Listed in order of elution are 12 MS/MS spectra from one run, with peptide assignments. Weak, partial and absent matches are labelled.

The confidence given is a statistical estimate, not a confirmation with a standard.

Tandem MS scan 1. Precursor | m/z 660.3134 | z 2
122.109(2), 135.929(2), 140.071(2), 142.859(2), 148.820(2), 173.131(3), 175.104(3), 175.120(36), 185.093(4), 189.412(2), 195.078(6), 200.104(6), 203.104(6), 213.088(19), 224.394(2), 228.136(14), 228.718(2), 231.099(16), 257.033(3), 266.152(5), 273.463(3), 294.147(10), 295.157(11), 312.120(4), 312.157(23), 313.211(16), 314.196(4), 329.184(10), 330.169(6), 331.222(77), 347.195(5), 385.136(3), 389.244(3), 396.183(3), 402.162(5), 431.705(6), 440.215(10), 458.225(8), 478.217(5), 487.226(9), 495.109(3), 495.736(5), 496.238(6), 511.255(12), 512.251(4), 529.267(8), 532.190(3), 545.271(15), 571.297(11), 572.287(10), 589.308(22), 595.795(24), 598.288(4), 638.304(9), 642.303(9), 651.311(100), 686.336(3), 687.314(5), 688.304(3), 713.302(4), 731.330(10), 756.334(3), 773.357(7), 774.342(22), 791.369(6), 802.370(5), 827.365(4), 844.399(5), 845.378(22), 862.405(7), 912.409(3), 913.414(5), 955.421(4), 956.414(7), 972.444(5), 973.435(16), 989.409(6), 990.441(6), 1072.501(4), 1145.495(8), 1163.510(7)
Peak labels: y1 (175.120), y2 (331.222), y4 (589.308), y6 (791.369), y7 (862.405), y7++ (431.705), y8++ (495.736), y9++ (545.271), y10++ (595.795), b2 (231.099), b3 (330.169), b4 (458.225), b5 (529.267), b7 (731.330), b9 (989.409), y2-H2O (313.211), y2-NH3 (314.196), y4-H2O (571.297), y4-NH3 (572.287), y5-NH3 (687.314), y6-H2O (773.357), y6-NH3 (774.342), y7-H2O (844.399), y7-NH3 (845.378), y8-NH3 (973.435), y8-NH3++ (487.226), y9-NH3 (1072.501), b2-H2O (213.088), b3-H2O (312.157), b4-H2O (440.215), b5-H2O (511.255), b6-H2O (598.288), a2 (203.104), precursor-H2O++ (651.311), int QA (200.104), int VQ (228.136), int TVQ (329.184), int QASD (402.162), y8++ isotope (496.238)
Best match: ETVQASDE[Methyl]DRR 75%; ETVQASDED[Methyl]RR 15%
Taxon: Mytilus edulis

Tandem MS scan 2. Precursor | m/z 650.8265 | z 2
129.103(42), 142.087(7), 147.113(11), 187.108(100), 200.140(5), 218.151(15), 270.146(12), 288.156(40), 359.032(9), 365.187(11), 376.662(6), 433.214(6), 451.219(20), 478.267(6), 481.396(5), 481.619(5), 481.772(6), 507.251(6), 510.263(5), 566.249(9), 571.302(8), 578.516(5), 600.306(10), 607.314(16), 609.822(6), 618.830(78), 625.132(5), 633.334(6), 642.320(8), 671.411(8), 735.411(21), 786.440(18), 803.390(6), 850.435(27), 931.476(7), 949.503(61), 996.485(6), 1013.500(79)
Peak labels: y1 (147.113), y2 (218.151), y3 (365.187), y4 (478.267), y5 (607.314), y6 (735.411), y7 (850.435), y8 (1013.500), y8++ (507.251), y9++ (600.306), b2 (288.156), b3 (451.219), b4 (566.249), y1-H2O (129.103), y2-H2O (200.140), y6-CH4SO (671.411), y7-CH4SO (786.440), y8-CH4SO (949.503), b2-H2O (270.146), b3-H2O (433.214), precursor-CH4SO++ (618.830), precursor-NH3++ (642.320)
Best match: TK[Carboxymethyl]YDKELM[Oxidation]AK 70%; anything else 30%

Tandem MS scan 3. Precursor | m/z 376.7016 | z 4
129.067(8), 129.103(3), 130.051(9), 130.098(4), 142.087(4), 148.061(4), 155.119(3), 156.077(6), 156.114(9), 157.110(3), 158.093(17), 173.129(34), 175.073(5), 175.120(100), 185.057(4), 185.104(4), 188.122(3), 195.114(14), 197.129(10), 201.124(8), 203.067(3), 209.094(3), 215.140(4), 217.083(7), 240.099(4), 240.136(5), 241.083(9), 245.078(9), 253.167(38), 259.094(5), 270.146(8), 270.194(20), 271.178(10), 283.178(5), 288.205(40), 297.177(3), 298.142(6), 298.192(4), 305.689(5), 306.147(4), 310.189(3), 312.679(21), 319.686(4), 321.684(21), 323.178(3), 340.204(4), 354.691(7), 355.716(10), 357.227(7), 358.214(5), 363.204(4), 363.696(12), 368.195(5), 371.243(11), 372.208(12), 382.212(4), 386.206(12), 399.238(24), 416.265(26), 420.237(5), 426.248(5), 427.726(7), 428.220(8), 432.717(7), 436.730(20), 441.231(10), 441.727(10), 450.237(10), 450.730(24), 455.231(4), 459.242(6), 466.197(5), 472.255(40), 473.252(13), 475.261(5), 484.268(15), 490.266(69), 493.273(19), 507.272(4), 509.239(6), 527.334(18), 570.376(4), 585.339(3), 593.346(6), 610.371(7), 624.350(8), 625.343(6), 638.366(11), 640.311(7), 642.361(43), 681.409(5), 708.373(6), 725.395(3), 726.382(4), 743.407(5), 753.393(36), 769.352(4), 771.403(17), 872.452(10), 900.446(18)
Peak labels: y1 (175.120), y2 (288.205), y3++ (188.122), y4 (490.266), b2 (270.194), b3 (399.238), b4 (527.334), b5 (642.361), b5++ (321.684), b6 (771.403), b6++ (386.206), b7 (900.446), b7++ (450.730), b8++ (507.272), y1-H2O (157.110), y1-NH3 (158.093), y2-NH3 (271.178), y3-H2O (357.227), y3-NH3 (358.214), y4-H2O (472.255), y5-H2O (585.339), b2-NH3 (253.167), b3-NH3 (382.212), b5-H2O (624.350), b5-H2O++ (312.679), b6-H2O (753.393), b7-H2O++ (441.727), a3 (371.243), a6 (743.407), a7 (872.452), int SI-CO (173.129), int DS-CO (175.073), int DS-H2O (185.057), int SI (201.124), int DS (203.067), int DE-CO (217.083), int EE-H2O (241.083), int DE (245.078), int EE (259.094)
Best match: LREKDEEIDSIR with an M+1 precursor 99%
Intensity explained: 63%
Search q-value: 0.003
Taxon: Mytilus edulis

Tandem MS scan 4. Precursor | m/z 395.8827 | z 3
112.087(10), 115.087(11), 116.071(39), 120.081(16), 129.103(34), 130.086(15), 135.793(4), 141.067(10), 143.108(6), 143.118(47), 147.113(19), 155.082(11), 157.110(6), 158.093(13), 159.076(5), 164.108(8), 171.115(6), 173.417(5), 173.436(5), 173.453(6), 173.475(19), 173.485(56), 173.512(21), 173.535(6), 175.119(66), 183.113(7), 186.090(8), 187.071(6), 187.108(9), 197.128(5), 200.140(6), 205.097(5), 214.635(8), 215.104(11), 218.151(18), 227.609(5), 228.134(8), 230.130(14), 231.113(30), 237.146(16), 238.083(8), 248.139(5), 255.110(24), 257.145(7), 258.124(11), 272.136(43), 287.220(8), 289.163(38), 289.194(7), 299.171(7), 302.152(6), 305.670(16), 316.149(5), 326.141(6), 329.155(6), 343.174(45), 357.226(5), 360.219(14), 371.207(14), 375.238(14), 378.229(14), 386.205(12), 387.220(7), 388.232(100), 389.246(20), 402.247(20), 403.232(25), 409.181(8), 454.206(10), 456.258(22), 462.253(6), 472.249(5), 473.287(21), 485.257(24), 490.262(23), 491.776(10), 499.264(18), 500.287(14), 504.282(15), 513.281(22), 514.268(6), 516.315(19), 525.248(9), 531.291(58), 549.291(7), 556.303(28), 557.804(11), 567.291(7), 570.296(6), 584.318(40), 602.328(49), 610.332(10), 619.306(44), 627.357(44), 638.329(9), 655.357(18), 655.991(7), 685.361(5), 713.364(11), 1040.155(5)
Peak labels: y1 (175.119), y2 (289.163), y3 (388.232), y4 (531.291), y5 (602.328), y8++ (500.287), y9++ (557.804), b2 (187.071), b3 (343.174), b4 (456.258), b5 (584.318), b6 (655.357), y1-H2O (157.110), y1-NH3 (158.093), y2-NH3 (272.136), y3-NH3 (371.207), y4-H2O (513.281), y4-NH3 (514.268), y4-H2O++ (257.145), y6-NH3 (713.364), y8-NH3++ (491.776), y9-NH3++ (549.291), b5-NH3 (567.291), b6-NH3 (638.329), a2 (159.076), a6 (627.357), R-NH3 immonium (112.087)
Best match: ADRLQAE[Methyl]VNR 90%
Intensity explained: 40%
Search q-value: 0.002
Taxon: Mytilus edulis

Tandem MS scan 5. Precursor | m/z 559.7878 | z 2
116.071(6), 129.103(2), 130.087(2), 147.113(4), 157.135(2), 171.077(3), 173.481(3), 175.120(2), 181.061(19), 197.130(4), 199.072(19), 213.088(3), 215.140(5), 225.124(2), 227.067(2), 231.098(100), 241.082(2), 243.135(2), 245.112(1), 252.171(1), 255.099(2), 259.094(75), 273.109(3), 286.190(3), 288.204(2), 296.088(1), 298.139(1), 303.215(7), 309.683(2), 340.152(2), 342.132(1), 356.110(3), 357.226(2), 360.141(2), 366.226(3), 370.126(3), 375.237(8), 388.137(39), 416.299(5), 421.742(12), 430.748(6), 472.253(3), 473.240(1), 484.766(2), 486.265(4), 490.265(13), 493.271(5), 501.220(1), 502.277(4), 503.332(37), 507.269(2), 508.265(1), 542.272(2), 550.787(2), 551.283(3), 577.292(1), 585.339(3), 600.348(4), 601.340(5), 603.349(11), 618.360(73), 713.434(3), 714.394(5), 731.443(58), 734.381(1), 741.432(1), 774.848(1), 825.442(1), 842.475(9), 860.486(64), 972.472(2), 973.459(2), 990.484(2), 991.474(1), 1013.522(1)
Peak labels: no ion series assigned
Best match: unidentified

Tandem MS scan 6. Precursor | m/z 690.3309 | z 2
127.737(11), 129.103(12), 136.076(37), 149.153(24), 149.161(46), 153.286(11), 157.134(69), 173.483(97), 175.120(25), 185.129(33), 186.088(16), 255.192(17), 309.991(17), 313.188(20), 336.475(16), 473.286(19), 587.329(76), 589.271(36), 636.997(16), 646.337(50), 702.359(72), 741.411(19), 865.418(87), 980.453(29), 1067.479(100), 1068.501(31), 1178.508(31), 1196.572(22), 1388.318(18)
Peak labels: y1 (175.120), y4 (473.286), y5 (587.329), y6 (702.359), y7 (865.418), y8 (980.453), y9 (1067.479), b2 (185.129), b3 (313.188), y10-NH3 (1178.508), y10-H2O++ (589.271), a2 (157.134), int NA (186.088), Y immonium (136.076)
Best match: AIQSDYDNLNAR 99%
Intensity explained: 61%
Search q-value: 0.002
Taxon: Mytilus edulis

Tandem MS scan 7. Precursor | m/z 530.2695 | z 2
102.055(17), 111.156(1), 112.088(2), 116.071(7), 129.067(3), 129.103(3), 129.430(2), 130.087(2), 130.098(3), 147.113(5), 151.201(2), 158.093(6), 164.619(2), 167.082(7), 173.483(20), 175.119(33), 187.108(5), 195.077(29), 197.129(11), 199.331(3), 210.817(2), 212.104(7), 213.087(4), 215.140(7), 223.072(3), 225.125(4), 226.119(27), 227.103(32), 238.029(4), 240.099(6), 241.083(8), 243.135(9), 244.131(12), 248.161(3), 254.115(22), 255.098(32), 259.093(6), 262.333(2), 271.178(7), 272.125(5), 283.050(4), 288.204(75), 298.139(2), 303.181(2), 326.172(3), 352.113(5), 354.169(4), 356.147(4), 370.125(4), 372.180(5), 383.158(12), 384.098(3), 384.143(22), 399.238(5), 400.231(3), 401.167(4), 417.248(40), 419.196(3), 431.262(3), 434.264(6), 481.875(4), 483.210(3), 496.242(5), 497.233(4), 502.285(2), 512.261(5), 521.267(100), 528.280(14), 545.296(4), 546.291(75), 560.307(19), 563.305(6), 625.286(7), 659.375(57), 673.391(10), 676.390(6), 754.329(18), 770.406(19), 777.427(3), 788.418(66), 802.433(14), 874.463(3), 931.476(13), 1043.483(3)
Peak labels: y1 (175.119), y2 (288.204), y3 (417.248), y4 (546.291), y5 (659.375), y6 (788.418), y7 (931.476), b2 (272.125), b3 (401.167), y1-NH3 (158.093), y2-NH3 (271.178), y3-H2O (399.238), y4-H2O (528.280), y6-H2O (770.406), b2-H2O (254.115), b2-NH3 (255.098), b3-H2O (383.158), b3-NH3 (384.143), b4-H2O (496.242), b5-H2O (625.286), b6-H2O (754.329), a2 (244.131), precursor-H2O++ (521.267), int EL-CO (215.140), int EL-H2O (225.125), int EE-H2O (241.083), int EL (243.135), int EE (259.093), int ELE-H2O (354.169), int ELE (372.180), E immonium (102.055), R-NH3 immonium (112.088)
Best match: QE[Methyl]ELEEIR 90%
Intensity explained: 69%
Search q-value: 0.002
Taxon: Mytilus edulis

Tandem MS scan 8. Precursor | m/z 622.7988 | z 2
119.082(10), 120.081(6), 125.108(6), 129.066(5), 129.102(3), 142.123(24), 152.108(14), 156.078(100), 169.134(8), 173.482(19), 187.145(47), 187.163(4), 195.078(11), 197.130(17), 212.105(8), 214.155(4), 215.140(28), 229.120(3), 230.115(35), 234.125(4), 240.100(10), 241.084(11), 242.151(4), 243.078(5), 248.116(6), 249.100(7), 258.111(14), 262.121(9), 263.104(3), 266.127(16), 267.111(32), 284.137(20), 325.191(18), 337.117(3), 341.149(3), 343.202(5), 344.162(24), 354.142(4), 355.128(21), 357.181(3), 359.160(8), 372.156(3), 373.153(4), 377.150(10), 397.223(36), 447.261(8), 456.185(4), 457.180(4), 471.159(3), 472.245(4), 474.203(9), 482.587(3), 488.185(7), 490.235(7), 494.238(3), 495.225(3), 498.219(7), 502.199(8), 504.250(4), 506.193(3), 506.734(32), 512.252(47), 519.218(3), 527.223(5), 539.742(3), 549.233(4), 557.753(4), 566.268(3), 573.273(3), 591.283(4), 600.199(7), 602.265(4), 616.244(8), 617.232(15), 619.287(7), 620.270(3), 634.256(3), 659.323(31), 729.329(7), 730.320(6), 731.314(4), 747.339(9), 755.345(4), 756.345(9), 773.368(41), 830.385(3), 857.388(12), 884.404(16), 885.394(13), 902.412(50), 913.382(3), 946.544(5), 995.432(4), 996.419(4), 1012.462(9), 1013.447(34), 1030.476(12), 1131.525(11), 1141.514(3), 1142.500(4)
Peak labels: y1 (156.078), y2 (284.137), y3 (397.223), y4 (512.252), y5 (659.323), y6 (773.368), y7 (902.412), y8 (1030.476), y9 (1131.525), y9++ (566.268), b2 (215.140), b3 (343.202), b4 (472.245), y2-H2O (266.127), y2-NH3 (267.111), y4-H2O (494.238), y4-NH3 (495.225), y6-H2O (755.345), y6-NH3 (756.345), y7-H2O (884.404), y7-NH3 (885.394), y8-H2O (1012.462), y8-NH3 (1013.447), y8-H2O++ (506.734), y9-NH3++ (557.753), b2-H2O (197.130), b3-H2O (325.191), b7-H2O (830.385), a2 (187.145), int TQ-H2O (212.105), int DL (229.120), int TQ (230.115), int NF-CO (234.125), int QE-H2O (240.100), int LQ (242.151), int QE (258.111), int NF (262.121), int FD (263.104), int TQE-H2O (341.149), int QEN-H2O (354.142), int DLQ (357.181), int TQE (359.160), int QEN (372.156), int NFD (377.150), int NFDL (490.235), int FDLQ (504.250), int ENFD (506.193), F immonium (120.081)
Best match: LTQENFDLQH 99%
Intensity explained: 68%
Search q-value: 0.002
Taxon: Mytilus edulis

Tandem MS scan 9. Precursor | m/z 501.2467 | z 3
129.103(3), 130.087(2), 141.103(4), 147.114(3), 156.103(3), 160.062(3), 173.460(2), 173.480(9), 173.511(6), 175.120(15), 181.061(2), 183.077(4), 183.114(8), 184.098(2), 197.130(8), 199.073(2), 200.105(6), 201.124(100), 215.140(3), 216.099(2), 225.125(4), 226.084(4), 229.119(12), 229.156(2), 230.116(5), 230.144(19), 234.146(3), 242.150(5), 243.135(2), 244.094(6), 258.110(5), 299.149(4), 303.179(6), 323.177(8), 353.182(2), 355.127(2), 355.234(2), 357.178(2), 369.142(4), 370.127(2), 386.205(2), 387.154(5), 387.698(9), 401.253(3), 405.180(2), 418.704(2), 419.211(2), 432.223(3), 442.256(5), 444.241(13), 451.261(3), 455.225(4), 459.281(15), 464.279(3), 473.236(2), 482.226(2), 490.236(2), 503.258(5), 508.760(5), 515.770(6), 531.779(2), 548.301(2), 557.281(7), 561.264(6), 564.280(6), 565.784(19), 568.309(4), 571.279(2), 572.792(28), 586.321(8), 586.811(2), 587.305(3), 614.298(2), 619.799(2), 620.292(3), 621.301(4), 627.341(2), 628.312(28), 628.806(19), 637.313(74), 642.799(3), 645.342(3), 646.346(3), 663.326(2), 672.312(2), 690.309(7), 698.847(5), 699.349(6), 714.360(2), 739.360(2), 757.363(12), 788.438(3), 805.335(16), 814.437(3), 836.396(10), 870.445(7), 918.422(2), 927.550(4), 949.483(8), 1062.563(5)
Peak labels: y1 (175.120), y3 (459.281), y3++ (230.144), y5 (645.342), y5++ (323.177), y6++ (387.698), y7++ (444.241), y8++ (515.770), y9++ (572.792), y10++ (637.313), b2 (229.119), y3-NH3 (442.256), y4-NH3 (557.281), y5-H2O (627.341), y6-NH3 (757.363), y7-NH3 (870.445), y9-NH3++ (564.280), y10-NH3++ (628.806), a2 (201.124), int LE-CO (215.140), int EN-CO (216.099), int LE-H2O (225.125), int EN-H2O (226.084), int NE[Methyl]-CO (230.116), int LE (243.135), int EN (244.094), int NE[Methyl] (258.110), int LEN (357.178), int ENE[Methyl]-H2O (369.142), int ENE[Methyl] (387.154)
Best match: DLENE[Methyl]LEADQRR 55%; DLE[Methyl]NELEADQRR 35%
Taxon: Mytilus edulis

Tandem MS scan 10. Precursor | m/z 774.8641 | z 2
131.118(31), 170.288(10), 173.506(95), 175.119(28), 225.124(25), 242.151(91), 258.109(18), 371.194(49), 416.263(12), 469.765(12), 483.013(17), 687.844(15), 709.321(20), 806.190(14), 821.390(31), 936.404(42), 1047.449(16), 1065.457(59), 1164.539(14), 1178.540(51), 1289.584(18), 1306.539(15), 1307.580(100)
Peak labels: y1 (175.119), y3 (416.263), y6 (821.390), y8 (1065.457), y9 (1178.540), y10 (1307.580), b2 (242.151), b3 (371.194), y8-H2O (1047.449), y10-H2O (1289.584), y11-H2O++ (709.321), b2-NH3 (225.124), int QE (258.109)
Best match: IQELEDTC[Carboxymethyl]E[Methyl]QLR 85%; anything else 15%
Intensity explained: 66%
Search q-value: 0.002
Taxon: Mytilus edulis

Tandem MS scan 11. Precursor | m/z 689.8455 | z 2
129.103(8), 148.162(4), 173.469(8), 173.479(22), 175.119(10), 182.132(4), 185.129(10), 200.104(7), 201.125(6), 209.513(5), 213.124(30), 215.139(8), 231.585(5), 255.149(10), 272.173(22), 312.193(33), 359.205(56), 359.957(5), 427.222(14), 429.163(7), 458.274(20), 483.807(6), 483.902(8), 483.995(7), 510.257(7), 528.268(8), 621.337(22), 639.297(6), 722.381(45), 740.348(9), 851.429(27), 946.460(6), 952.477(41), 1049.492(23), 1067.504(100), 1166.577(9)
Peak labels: y1 (175.119), y2 (272.173), y3 (359.205), y4 (458.274), y5 (621.337), y6 (722.381), y7 (851.429), y8 (952.477), y9 (1067.504), y10 (1166.577), b2 (213.124), b3 (312.193), b4 (427.222), b5 (528.268), y2-NH3 (255.149), y9-H2O (1049.492), b5-H2O (510.257), b6-H2O (639.297), b7-H2O (740.348), a2 (185.129)
Best match: [Formyl]-ALVDTETYVSPR 90%
Intensity explained: 81%
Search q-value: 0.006
Taxon: Mytilus edulis

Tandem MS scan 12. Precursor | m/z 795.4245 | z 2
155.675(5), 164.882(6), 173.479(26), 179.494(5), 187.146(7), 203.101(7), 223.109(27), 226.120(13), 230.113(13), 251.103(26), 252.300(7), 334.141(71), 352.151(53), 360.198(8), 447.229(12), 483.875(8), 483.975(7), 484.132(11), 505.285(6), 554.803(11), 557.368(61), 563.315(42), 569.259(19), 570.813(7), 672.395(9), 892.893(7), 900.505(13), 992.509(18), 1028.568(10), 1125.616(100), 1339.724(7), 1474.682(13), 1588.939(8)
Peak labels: no ion series assigned
Best match: unassigned

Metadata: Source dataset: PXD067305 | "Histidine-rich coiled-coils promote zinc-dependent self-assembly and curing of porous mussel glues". The sample was taken from Mytilus edulis. Cleaved with trypsin. Data were collected on Orbitrap Fusion.